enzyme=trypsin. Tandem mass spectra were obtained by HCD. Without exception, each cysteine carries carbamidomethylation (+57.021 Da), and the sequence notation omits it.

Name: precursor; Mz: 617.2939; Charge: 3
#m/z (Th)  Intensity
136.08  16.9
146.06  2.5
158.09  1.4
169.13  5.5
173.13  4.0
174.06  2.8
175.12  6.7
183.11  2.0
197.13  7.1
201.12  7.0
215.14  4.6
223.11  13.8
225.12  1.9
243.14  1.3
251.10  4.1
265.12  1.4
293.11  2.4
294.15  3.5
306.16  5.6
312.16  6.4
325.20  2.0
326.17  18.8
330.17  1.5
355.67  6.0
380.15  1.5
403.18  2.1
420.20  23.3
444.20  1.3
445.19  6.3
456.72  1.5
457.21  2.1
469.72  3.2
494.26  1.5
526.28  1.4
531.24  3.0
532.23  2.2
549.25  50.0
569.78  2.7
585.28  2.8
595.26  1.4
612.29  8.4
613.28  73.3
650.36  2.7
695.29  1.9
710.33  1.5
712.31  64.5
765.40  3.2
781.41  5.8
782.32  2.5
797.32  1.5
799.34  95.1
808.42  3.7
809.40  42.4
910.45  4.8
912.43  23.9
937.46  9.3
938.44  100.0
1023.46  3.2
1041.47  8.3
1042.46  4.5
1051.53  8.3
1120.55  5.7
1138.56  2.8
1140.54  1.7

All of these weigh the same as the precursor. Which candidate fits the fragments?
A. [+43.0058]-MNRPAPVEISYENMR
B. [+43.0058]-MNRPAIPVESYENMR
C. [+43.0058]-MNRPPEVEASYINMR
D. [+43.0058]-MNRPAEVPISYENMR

[+43.0058]-MNRPAPVEISYENMR, option A.

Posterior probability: 99%
What each peak is:
b8	938.44
y6	799.34
b5	613.28
y5	712.31
y4	549.25
b7	809.40
y7	912.43
y3	420.20
int(PVE)	326.17
immonium Y	136.08
int(SY-CO)	223.11
b9	1051.53
y8	1041.47
int(PV)	197.13
int(IS)	201.12
y1	175.12
int(EIS-H2O)	312.16
b6++	355.67
y13++	781.41
b10-H2O	1120.55
y2	306.16
int(PV-CO)	169.13
a8	910.45
int(EI-CO)	215.14
int(SY)	251.10
int(IS-CO)	173.13
b8++	469.72
y8-H2O	1023.46
y4-H2O	531.24
b10	1138.56
b10++	569.78
y6-NH3	782.32
int(YE)	293.11
y4-NH3	532.23
y3-NH3	403.18
int(IS-H2O)	183.11
int(RPA)	325.20
int(EI-H2O)	225.12
y5-NH3	695.29
y9	1140.54
int(PAPVE)	494.26
int(SYE)	380.15
int(EIS)	330.17
y7++	456.72
b6	710.33
int(PVEIS)	526.28
y1-NH3	158.09
int(YE-CO)	265.12
int(EI)	243.14